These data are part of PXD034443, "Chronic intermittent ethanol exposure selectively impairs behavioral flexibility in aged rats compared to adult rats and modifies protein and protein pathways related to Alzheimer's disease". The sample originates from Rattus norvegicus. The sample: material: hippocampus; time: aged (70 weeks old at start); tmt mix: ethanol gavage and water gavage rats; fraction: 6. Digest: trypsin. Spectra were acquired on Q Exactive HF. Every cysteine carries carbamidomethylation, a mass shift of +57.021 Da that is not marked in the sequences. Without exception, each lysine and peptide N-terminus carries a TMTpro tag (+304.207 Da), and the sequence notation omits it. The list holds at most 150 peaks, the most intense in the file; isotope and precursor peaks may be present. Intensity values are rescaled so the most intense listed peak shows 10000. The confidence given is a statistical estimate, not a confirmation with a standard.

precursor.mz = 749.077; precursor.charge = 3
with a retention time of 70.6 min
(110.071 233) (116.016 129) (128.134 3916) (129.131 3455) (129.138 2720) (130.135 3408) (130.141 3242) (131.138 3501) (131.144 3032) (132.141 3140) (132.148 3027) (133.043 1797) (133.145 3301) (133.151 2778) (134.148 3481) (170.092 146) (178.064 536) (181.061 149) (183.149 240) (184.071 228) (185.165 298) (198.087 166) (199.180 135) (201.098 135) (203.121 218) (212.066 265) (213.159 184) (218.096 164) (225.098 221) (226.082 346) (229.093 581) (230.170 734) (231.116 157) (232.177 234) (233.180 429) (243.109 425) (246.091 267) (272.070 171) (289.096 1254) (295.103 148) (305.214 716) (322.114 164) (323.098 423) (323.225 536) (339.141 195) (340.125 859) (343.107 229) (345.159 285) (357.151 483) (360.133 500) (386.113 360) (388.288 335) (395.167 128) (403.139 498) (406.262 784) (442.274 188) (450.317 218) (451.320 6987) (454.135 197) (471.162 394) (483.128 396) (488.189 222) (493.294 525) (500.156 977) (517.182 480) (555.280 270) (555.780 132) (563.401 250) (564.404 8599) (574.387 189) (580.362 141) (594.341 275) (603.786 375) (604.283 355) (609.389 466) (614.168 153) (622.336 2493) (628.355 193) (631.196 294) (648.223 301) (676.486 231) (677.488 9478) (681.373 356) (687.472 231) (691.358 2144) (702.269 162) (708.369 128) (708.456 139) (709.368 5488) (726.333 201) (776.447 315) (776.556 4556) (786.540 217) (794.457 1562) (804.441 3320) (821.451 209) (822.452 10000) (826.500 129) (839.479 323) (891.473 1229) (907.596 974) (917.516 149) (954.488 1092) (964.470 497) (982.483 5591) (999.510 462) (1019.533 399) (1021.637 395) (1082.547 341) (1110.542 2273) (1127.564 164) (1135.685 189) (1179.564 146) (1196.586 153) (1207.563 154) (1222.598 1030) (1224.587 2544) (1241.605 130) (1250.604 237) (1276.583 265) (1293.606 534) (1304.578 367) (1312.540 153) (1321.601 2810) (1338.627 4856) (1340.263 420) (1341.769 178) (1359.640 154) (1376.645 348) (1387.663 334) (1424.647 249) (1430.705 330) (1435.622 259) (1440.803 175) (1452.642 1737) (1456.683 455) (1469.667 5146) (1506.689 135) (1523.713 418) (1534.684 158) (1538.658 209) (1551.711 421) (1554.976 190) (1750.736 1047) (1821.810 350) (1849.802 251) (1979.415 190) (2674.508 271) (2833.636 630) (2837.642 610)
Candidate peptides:
1) TSESLCQNNMVILK - 0.99
Modifications: only the fixed ones
Formula: C83[13C]14H167N21[15N]4O30S2
Calculated monoisotopic mass: 2244.2103 Da
From protein: Exportin-1 (Xpo1, Q80U96)
Protein positions: 159-172
Order not fixed by the main ion series: none
Fragment ions:
128.134 reporter
129.131 reporter
129.138 reporter
130.135 reporter
130.141 reporter
131.138 reporter
131.144 reporter
132.141 reporter
132.148 reporter
133.043 imm. C(cam)
133.145 reporter
133.151 reporter
134.148 reporter
185.165 VI-CO internal
201.098 NN-CO internal
203.121 MV-CO internal
213.159 VI internal
218.096 NM-CO internal
229.093 NN internal
231.116 MV internal
243.109 QN internal
246.091 NM internal
289.096 CQ internal
305.214 cleaved tag
345.159 NMV internal
357.151 QNN internal
360.133 NNM internal
403.139 CQN internal
406.262 b1
451.320 y1
488.189 QNNM internal
493.294 b2
517.182 CQNN internal
564.404 y2
594.341 a3
622.336 b3
677.488 y3
681.373 a4
691.358 b4-H2O
709.368 b4
776.556 y4
794.457 a5
804.441 b5-H2O
822.452 b5
907.596 y5
954.488 a6
964.470 b6-H2O
982.483 b6
1021.637 y6
1082.547 a7
1110.542 b7
1135.685 y7
1196.586 a8
1207.563 b8-NH3
1224.587 b8
1321.601 b9-NH3
1338.627 b9
1452.642 b10-NH3
1469.667 b10
1551.711 b11-NH3